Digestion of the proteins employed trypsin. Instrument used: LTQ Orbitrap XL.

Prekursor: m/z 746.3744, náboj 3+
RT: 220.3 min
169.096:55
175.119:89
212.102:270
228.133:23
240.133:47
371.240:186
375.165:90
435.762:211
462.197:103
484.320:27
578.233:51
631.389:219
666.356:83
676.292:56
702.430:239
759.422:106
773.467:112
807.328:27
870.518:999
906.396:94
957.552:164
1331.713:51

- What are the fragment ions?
  175.119 -> y1, 371.240 -> y3, 484.320 -> y4, 631.389 -> y5, 702.430 -> y6, 773.467 -> y7, 870.518 -> y8, 435.762 -> y8++, 957.552 -> y9, 1331.713 -> y12, 666.356 -> y12++, 676.292 -> b6, 807.328 -> b7, 906.396 -> b8, 169.096 -> internal PA, 212.102 -> internal PN, 228.133 -> internal QV, 240.133 -> internal PAA, 375.165 -> internal PNY, 462.197 -> internal PNYS

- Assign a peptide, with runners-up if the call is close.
  ADFDQVMVPNYSPAAFIPVR
How sure: 0.99

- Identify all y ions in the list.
  y1, y3, y4, y5, y6, y7, y8, y9 and y12.

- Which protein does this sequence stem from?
  Acetylornithine aminotransferase (argD, P59319), residues 11 to 30.